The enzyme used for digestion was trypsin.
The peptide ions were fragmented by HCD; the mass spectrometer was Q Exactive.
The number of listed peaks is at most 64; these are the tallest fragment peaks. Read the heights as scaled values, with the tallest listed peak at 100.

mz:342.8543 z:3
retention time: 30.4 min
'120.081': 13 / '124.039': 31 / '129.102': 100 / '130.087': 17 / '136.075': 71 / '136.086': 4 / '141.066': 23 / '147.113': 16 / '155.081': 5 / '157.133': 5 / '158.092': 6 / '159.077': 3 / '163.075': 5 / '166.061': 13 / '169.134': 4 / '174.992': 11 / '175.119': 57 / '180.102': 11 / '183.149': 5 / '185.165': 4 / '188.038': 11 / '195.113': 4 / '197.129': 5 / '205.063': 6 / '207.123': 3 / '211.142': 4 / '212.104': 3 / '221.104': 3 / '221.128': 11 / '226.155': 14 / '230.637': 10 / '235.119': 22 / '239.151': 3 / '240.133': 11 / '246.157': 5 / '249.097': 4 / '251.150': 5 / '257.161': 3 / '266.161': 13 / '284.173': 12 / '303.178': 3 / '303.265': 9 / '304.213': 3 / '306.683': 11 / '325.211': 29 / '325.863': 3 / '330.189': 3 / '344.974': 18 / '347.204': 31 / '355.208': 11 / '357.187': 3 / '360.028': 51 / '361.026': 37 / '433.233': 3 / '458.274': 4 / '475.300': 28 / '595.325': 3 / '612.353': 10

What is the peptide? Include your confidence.
GM[+15.9949]IPHKTAR (99%)

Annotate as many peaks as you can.
mz,ion
141.066,b2-CH4SO
158.092,y1-NH3
175.119,y1
205.063,b2
246.157,y2
306.683,y5(2+)
347.204,y3
355.208,y6(2+)
458.274,y4-NH3
475.300,y4
595.325,y5-NH3
612.353,y5

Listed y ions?
y1, y2, y3, y4, y5 and y6.

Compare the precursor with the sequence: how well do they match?
By calculation the m/z is 342.8553, which means an error of -2.9 ppm.

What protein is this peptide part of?
Pc13g01870 protein (Pc13g01870, B6H1A7, Penicillium rubens), residues 88 to 96.

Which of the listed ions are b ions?
b2.